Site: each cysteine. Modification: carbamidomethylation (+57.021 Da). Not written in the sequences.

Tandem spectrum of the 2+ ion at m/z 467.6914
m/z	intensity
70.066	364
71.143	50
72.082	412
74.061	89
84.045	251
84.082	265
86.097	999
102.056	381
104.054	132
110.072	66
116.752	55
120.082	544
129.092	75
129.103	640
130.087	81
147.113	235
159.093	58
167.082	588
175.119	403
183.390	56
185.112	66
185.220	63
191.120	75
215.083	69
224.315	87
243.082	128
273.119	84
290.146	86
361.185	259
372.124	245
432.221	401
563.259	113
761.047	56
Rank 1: (pyro)-QMEMAADR
Match probability: 0.99
Modifications: cyclisation to pyroglutamate on the N-terminus; Formula: C36H59N11O14S2; Mass error: -0.2 ppm; Bonds covered: 6 of 7; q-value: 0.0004; Protein: Pyruvate dehydrogenase E1 component subunit alpha, mitochondrial (SMACR_05316, A0A8S8ZWJ1); Position in protein: 99-106; Protein's organism: Sordaria macrospora; Observed mass: 933.368 Da
Assigned peaks:
mz,ion
84.05,a1
102.06,Imm-E
104.05,Imm-M
175.12,y1
215.08,a2
243.08,b2
273.12,y2-NH3
290.15,y2
361.19,y3
372.12,b3
432.22,y4
563.26,y5

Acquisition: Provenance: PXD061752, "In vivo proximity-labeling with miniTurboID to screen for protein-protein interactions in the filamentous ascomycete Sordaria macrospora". The sample comes from Sordaria macrospora. Experimental condition: material: mycelium, biotin affinity-enriched proteins; medium: Biomalt maize medium. Digestion of the proteins employed trypsin. The experiment used Q Exactive HF as its mass spectrometer. Fragment m/z values are singly charged equivalents where a charge could be assigned, and as recorded otherwise.